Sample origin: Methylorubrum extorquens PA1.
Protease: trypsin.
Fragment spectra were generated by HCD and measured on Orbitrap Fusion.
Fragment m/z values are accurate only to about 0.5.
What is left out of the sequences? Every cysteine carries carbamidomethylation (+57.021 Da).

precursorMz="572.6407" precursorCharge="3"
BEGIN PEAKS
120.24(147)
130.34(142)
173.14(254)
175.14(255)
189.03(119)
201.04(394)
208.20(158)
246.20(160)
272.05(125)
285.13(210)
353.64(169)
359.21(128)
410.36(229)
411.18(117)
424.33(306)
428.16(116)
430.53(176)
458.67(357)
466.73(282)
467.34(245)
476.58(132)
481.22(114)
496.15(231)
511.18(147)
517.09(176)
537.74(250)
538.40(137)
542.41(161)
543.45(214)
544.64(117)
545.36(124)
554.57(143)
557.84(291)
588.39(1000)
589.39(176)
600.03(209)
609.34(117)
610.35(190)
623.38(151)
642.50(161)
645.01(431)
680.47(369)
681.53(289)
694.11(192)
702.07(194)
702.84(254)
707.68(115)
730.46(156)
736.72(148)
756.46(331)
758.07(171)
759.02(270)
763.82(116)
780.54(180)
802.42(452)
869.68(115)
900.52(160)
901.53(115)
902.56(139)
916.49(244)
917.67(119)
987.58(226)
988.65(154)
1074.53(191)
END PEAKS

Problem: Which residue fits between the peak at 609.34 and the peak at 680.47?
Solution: The observed gap, 71.13, agrees with the residue mass of alanine (A), 71.04.

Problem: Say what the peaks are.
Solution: y11^2+ = 588.39; y12^2+ = 645.01; b2 = 201.04; y6 = 680.47; y8^2+ = 458.67; y1 = 175.14; a2 = 173.14; y10^2+ = 537.74; y8 = 916.49; b4-H2O = 410.36; y9 = 987.58; y13^2+ = 702.07; y10 = 1074.53; y12^3+ = 430.53; b6 = 642.50; y9 isotope = 988.65; Imm-F = 120.24; b11^2+ = 554.57; y8 isotope = 917.67; y5 = 609.34; b4 = 428.16

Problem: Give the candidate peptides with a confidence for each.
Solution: LSLNITSAHVATFGER, probability 0.99

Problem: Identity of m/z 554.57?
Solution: m/z 554.57 represents b11^2+, namely the first 11 residues (LSLNITSAHVA), charge 2+.

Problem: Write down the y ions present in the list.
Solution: y1, y5, y6, y8, y9, y10, y11, y12 and y13.